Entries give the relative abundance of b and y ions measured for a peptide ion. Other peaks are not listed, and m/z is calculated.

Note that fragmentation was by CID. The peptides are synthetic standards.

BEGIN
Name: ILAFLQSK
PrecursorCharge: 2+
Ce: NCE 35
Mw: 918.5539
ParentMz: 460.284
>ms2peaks
227.175(32.01) <b2>
234.145(1.00) <y2>
298.213(6.00) <b3>
362.203(3.00) <y3>
445.281(4.00) <b4>
475.287(7.00) <y4>
558.365(2.00) <b5>
622.356(14.00) <y5>
686.424(1.00) <b6>
693.393(100.00) <y6>
806.477(5.00) <y7>
END

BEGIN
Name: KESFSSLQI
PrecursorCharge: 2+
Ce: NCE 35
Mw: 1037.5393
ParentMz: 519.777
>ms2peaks
246.626(1.00) <b4++>
258.145(5.00) <b2>
260.160(10.00) <y2>
345.177(3.00) <b3>
373.245(6.00) <y3>
390.200(9.00) <b7++>
454.230(32.01) <b8++>
460.277(8.00) <y4>
492.245(100.00) <b4>
547.309(5.00) <y5>
579.277(7.00) <b5>
666.309(11.00) <b6>
694.377(3.00) <y6>
779.393(26.00) <b7>
781.409(1.00) <y7>
907.452(30.00) <b8>
910.452(5.00) <y8>
END

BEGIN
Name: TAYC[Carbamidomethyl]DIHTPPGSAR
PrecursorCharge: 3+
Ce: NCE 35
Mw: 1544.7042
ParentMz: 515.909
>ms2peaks
173.092(6.00) <b2>
292.661(4.00) <y6++>
336.155(2.00) <b3>
411.714(1.00) <y8++>
468.257(9.00) <y9++>
481.705(4.00) <b8++>
487.262(3.00) <y5>
496.186(1.00) <b4>
525.770(2.00) <y10++>
584.315(5.00) <y6>
605.785(15.00) <y11++>
607.269(1.00) <b11++>
611.213(4.00) <b5>
685.363(2.00) <y7>
687.317(100.00) <y12++>
722.836(5.00) <y13++>
724.297(1.00) <b6>
END

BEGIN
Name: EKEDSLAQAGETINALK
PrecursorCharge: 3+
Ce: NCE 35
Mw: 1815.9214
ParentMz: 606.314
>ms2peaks
258.145(2.70) <b2>
260.197(5.40) <y2>
330.208(2.70) <y6++>
331.234(8.11) <y3>
387.187(21.62) <b3>
423.240(8.11) <y8++>
445.277(35.13) <y4>
451.217(24.33) <b8++>
458.759(24.33) <y9++>
486.735(67.58) <b9++>
502.214(8.11) <b4>
515.246(51.37) <b10++>
522.788(32.42) <y10++>
558.361(43.24) <y5>
579.767(16.21) <b11++>
589.246(5.40) <b5>
630.291(21.62) <b12++>
658.364(5.40) <y13++>
659.409(40.55) <y6>
686.833(10.81) <b13++>
702.330(8.11) <b6>
715.878(56.74) <y14++>
743.855(10.81) <b14++>
773.368(16.21) <b7>
779.373(8.11) <b15++>
780.399(5.40) <y15++>
788.451(56.74) <y7>
835.915(29.74) <b16++>
844.447(5.40) <y16++>
845.473(100.00) <y8>
901.426(18.92) <b8>
916.510(40.55) <y9>
972.463(10.81) <b9>
1029.485(5.40) <b10>
1044.568(5.40) <y10>
1372.659(8.11) <b13>
END

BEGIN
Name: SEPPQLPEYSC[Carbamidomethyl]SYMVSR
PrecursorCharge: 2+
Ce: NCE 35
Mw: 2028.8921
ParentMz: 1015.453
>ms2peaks
652.330(6.00) <b6>
907.416(100.00) <y15++>
989.418(2.00) <y8>
1378.577(10.00) <y11>
1491.661(1.00) <y12>
END

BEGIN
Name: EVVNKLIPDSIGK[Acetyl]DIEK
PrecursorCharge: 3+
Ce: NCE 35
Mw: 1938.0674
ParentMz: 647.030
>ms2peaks
229.118(1.00) <b2>
366.200(3.00) <y6++>
389.239(2.00) <y3>
422.742(4.00) <y7++>
466.258(3.00) <y8++>
504.266(4.00) <y4>
504.790(1.00) <b9++>
523.772(1.00) <y9++>
548.306(4.00) <b10++>
570.325(2.00) <b5>
572.298(100.00) <y10++>
604.848(9.00) <b11++>
628.840(11.00) <y11++>
633.359(2.00) <b12++>
674.372(4.00) <y5>
683.409(2.00) <b6>
685.382(1.00) <y12++>
718.411(2.00) <b13++>
731.393(54.00) <y6>
749.430(2.00) <y13++>
775.925(1.00) <b14++>
796.493(23.00) <b7>
806.451(4.00) <y14++>
832.467(2.00) <b15++>
844.477(4.00) <y7>
855.985(20.00) <y15++>
896.988(4.00) <b16++>
931.509(2.00) <y8>
1046.536(2.00) <y9>
1095.604(2.00) <b10>
1143.589(5.00) <y10>
END

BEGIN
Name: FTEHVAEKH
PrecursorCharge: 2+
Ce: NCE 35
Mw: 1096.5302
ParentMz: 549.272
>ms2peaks
156.077(16.32) <y1>
249.123(8.16) <b2>
284.172(10.21) <y2>
343.169(4.08) <b6++>
360.693(14.28) <y6++>
407.690(14.28) <b7++>
413.214(10.21) <y3>
425.214(14.28) <y7++>
471.738(8.16) <b8++>
475.738(20.41) <y8++>
484.251(24.49) <y4>
515.225(12.24) <b4>
583.320(14.28) <y5>
614.293(32.64) <b5>
685.330(16.32) <b6>
720.379(18.37) <y6>
814.373(55.08) <b7>
849.421(8.16) <y7>
942.468(100.00) <b8>
END

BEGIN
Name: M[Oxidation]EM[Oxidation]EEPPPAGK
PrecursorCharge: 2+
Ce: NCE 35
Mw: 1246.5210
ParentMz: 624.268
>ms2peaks
204.134(4.00) <y2>
275.171(2.00) <y3>
277.085(6.00) <b2>
372.224(10.00) <y4>
424.121(8.00) <b3>
469.277(10.00) <y5>
486.229(5.00) <y9++>
553.163(8.00) <b4>
566.330(100.00) <y6>
682.206(56.98) <b5>
695.372(9.00) <y7>
779.259(7.00) <b6>
824.415(13.00) <y8>
876.311(6.00) <b7>
971.450(15.00) <y9>
973.364(2.00) <b8>
1044.401(9.00) <b9>
1100.493(1.00) <y10>
1101.423(3.00) <b10>
END

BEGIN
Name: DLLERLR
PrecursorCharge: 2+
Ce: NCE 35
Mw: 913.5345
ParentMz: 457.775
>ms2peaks
175.119(5.00) <y1>
229.118(5.00) <b2>
288.203(3.00) <y2>
342.202(2.00) <b3>
343.719(5.00) <y5++>
400.261(100.00) <y6++>
444.304(4.00) <y3>
573.347(3.00) <y4>
627.346(4.00) <b5>
686.431(1.00) <y5>
740.430(4.00) <b6>
END

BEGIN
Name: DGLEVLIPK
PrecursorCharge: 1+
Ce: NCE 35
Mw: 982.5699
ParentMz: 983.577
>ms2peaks
286.140(2.00) <b3>
357.250(3.00) <y3>
415.182(8.00) <b4>
470.334(5.00) <y4>
514.251(26.00) <b5>
569.402(5.00) <y5>
627.335(100.00) <b6>
740.419(56.01) <b7>
811.529(3.00) <y7>
837.472(3.00) <b8>
868.550(21.00) <y8>
END